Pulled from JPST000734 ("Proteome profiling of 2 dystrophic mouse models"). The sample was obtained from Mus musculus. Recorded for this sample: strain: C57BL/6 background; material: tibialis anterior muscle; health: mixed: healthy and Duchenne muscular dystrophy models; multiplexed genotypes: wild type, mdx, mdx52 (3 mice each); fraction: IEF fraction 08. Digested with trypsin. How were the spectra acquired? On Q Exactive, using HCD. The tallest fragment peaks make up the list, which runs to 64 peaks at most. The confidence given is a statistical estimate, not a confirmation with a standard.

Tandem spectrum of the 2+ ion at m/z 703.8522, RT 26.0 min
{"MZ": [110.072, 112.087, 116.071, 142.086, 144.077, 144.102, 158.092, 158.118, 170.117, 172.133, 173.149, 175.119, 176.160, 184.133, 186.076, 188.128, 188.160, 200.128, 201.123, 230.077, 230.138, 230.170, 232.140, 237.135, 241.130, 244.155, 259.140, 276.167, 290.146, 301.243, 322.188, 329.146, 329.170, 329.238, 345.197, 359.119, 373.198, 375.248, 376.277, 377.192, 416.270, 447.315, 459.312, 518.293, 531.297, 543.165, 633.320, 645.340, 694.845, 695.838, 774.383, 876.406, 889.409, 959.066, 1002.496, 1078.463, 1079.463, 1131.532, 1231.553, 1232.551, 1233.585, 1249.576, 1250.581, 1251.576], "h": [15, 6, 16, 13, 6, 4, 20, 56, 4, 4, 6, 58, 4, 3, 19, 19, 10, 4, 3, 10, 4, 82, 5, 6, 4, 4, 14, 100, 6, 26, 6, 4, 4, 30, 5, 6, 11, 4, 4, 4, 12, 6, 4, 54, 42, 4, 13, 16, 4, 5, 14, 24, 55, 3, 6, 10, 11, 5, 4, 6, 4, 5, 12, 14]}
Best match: [TMT6plex]-VSDNEDLETR
Posterior probability: 0.99
Monoisotopic mass: 1405.6888 Da
Precursor error: +0.7 ppm
Bond coverage: 9 of 9
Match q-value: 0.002
Protein: Cardiomyopathy-associated protein 5 (Cmya5, Q70KF4)
Location: 1993-2002
Organism: Mus musculus
Fragment ions:
- immonium R-NH3, 112.087
- y1-NH3, 158.092
- y1, 175.119
- DN internal, 230.077
- tag ion, 230.170
- y2-NH3, 259.140
- y2, 276.167
- a1, 301.243
- b1, 329.238
- DNE internal, 359.119
- b2, 416.270
- y4, 518.293
- b3, 531.297
- y5, 633.320
- b4, 645.340
- precursor-H2O++, 694.845
- b5, 774.383
- y7, 876.406
- b6, 889.409
- b7, 1002.496
- y9, 1078.463
- y9 13C, 1079.463
- b8, 1131.532